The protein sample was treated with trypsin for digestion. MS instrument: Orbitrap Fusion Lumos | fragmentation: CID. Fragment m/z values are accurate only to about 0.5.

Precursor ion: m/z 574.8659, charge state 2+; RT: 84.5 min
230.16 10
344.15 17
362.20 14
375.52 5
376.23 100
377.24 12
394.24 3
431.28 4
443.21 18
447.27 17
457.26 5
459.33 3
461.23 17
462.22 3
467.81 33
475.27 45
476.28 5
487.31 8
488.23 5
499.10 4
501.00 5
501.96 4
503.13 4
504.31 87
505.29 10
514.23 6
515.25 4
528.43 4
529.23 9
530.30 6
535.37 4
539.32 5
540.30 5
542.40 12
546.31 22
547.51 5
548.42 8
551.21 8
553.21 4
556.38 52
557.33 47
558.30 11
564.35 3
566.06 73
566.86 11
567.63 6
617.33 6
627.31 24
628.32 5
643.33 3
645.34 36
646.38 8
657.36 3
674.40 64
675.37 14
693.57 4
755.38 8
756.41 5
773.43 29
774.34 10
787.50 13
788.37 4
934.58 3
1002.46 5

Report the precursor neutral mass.
Applying (m/z − 1.00728) × 2 yields 1147.717 Da.

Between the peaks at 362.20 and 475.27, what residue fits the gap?
The peaks are 113.07 apart, matching leucine or isoleucine (L/I) with residue mass 113.08.

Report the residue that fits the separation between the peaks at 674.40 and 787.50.
The gap equals 113.10 and corresponds to leucine or isoleucine (L/I), which has a residue mass of 113.08.

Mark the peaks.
{"y1+": 376.23, "y2+": 504.31, "parent-H2O++": 566.06, "y4+": 674.40, "b5-H2O+": 556.38, "b4+": 475.27, "b6+": 645.34, "y6++": 467.81, "b7+": 773.43, "b6-H2O+": 627.31, "a5+": 546.31, "b3-H2O+": 344.15, "a4+": 447.27, "y4+ isotope": 675.37, "b3+": 362.20, "y5+": 787.50, "y1+ isotope": 377.24, "b7+ isotope": 774.34, "y2+ isotope": 505.29, "y2-NH3+": 487.31, "b6+ isotope": 646.38, "b7-H2O+": 755.38, "b4-H2O+": 457.26, "b4+ isotope": 476.28, "b6-H2O+ isotope": 628.32, "y5+ isotope": 788.37, "y5++": 394.24, "y4-NH3+": 657.36, "y6+": 934.58}

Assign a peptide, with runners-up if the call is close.
1) LTFLVAQK[TMT6plex] - 95%